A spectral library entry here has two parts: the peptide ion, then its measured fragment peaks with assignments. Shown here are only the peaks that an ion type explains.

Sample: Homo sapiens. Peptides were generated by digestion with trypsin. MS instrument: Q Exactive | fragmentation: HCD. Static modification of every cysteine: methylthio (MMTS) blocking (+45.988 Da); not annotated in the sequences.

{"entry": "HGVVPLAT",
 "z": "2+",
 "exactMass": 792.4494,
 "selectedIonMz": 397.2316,
 "peak_mz": [70.066, 72.081, 74.061, 86.097, 102.056, 110.072, 120.066, 167.093, 173.092, 183.149, 191.102, 195.088, 211.143, 245.643, 266.162, 276.145, 282.181, 294.156, 353.219, 365.230, 393.225, 490.278, 575.370, 599.376, 603.360],
 "I": [100, 13, 29, 18, 16, 39, 62, 2, 35, 10, 12, 27, 12, 4, 2, 15, 3, 42, 2, 11, 94, 5, 6, 3, 10],
 "ann": ["immonium P", "immonium V", "immonium T", "immonium L/I", "y(1)-H2O", "immonium H", "y(1)", "a(2)", "y(2)-H2O", "PL-CO internal", "y(2)", "b(2)", "PL internal", "b(5)++", "a(3)", "b(3)-H2O", "PLA internal", "b(3)", "GVVP internal", "a(4)", "b(4)", "b(5)", "a(6)", "y(6)", "b(6)"]}
ID confidence: 99%

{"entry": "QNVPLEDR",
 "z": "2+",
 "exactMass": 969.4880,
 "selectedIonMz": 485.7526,
 "peak_mz": [70.066, 72.081, 84.045, 86.096, 101.071, 175.119, 183.149, 211.144, 225.098, 226.082, 243.109, 290.147, 315.166, 324.166, 340.187, 342.177, 419.189, 532.273, 612.298, 629.325, 728.393],
 "I": [63, 71, 19, 21, 18, 56, 26, 12, 60, 42, 35, 38, 24, 15, 4, 7, 16, 19, 5, 100, 8],
 "ann": ["immonium P", "immonium V", "immonium E-H2O", "immonium L/I", "a(1)", "y(1)", "PL-CO internal", "PL internal", "b(2)-H2O", "b(2)-NH3", "b(2)", "y(2)", "y(5)++", "b(3)-H2O", "PLE internal", "b(3)", "y(3)", "y(4)", "y(5)-NH3", "y(5)", "y(6)"]}
ID confidence: 99%

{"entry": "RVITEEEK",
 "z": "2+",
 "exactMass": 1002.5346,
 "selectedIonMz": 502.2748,
 "peak_mz": [74.061, 84.045, 84.081, 101.108, 102.055, 112.087, 129.102, 130.086, 147.113, 228.183, 231.099, 239.150, 241.082, 256.178, 258.145, 259.090, 276.155, 291.173, 341.267, 369.260, 387.188, 452.297, 470.308, 493.268, 493.760, 571.354, 582.328, 599.351, 700.401, 711.367, 728.393, 840.413],
 "I": [3, 29, 87, 5, 100, 4, 98, 69, 89, 5, 9, 10, 5, 8, 58, 3, 26, 3, 12, 10, 12, 11, 14, 9, 4, 19, 5, 52, 40, 11, 59, 3],
 "ann": ["immonium T", "immonium E-H2O", "immonium K-NH3", "immonium K", "immonium E", "immonium R-NH3", "y(1)-H2O", "y(1)-NH3", "y(1)", "a(2)", "TE internal", "b(2)-NH3", "EE-H2O internal", "b(2)", "y(2)-H2O", "EE internal", "y(2)", "b(5)-H2O++", "a(3)", "b(3)", "y(3)-H2O", "b(4)-H2O", "b(4)", "precursor-H2O++", "precursor-NH3++", "a(5)", "b(5)-NH3", "b(5)", "a(6)", "b(6)-NH3", "b(6)", "b(7)-NH3"]}
ID confidence: 99%

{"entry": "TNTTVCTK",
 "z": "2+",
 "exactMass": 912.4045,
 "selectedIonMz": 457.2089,
 "peak_mz": [72.081, 74.061, 84.081, 87.055, 129.102, 130.087, 147.113, 173.129, 185.092, 188.104, 198.087, 199.072, 201.124, 203.103, 216.098, 230.149, 248.160, 251.051, 299.136, 397.158, 496.223, 597.274, 698.318],
 "I": [38, 100, 35, 4, 46, 25, 38, 5, 12, 4, 9, 13, 4, 4, 30, 3, 24, 2, 4, 33, 14, 11, 8],
 "ann": ["immonium V", "a(1)", "immonium K-NH3", "immonium N", "y(1)-H2O", "y(1)-NH3", "y(1)", "TV-CO internal", "TT-H2O internal", "a(2)", "b(2)-H2O", "b(2)-NH3", "TV internal", "TT internal", "b(2)", "y(2)-H2O", "y(2)", "CT internal", "y(5)++", "y(3)", "y(4)", "y(5)", "y(6)"]}
ID confidence: 99%